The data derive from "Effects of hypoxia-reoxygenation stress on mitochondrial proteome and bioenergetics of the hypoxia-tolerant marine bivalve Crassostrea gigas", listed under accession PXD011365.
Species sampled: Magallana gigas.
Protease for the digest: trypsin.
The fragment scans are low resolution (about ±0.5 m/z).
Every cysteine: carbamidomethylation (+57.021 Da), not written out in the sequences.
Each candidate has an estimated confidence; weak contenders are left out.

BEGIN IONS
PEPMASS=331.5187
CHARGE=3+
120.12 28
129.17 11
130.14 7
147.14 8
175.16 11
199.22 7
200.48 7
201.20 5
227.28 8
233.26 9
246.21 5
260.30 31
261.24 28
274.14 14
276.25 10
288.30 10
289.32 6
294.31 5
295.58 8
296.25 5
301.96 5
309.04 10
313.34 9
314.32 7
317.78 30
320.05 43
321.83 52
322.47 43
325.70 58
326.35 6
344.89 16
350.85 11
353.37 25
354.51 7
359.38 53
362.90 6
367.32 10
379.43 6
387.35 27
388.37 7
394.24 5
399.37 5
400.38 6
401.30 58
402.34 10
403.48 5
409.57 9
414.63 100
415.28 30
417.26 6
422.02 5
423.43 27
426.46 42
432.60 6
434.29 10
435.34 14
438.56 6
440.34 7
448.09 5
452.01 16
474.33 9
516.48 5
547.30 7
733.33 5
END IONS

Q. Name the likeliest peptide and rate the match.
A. FQKDDVIK
ID confidence: 99%
Next best: none close

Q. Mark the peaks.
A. 120.12 = immonium F; 129.17 = y1-H2O; 147.14 = y1; 260.30 = y2 or b4(2+); 276.25 = b2; 317.78 = b5(2+); 325.70 = precursor-H2O(3+); 359.38 = y3 or y6(2+); 367.32 = b6(2+); 423.43 = y7(2+); 474.33 = y4; 733.33 = b6

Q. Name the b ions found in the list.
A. b2, b5 and b6.

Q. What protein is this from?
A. Guanine nucleotide exchange factor VAV2 (CGI_10009400, K1S4B3), residues 649 to 656 (shared; other genes: 1).